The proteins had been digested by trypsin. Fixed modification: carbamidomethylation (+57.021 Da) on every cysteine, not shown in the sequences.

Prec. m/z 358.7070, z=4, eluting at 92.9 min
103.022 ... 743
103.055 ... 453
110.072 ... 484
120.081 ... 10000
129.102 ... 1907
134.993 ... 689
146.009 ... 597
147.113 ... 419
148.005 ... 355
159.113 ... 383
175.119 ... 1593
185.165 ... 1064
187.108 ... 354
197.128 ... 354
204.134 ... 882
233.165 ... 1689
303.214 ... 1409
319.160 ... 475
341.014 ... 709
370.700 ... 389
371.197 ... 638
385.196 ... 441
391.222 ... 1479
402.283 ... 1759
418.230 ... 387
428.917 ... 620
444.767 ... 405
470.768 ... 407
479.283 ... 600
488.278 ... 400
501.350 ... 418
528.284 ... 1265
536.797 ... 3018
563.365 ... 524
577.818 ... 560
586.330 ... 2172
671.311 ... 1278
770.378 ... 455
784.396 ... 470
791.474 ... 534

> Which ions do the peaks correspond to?
175.12 -> y1 | 303.21 -> y2 | 402.28 -> y3 | 501.35 -> y4 | 479.28 -> y8 2+ | 536.80 -> y9 2+ | 586.33 -> y10 2+ | 391.22 -> y10 3+ | 428.92 -> y11 3+ | 470.77 -> y8-NH3 2+ | 528.28 -> y9-NH3 2+ | 577.82 -> y10-NH3 2+ | 233.17 -> a2 | 120.08 -> imm(F)

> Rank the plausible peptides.
FLVDREGNVVKR - very high, 99%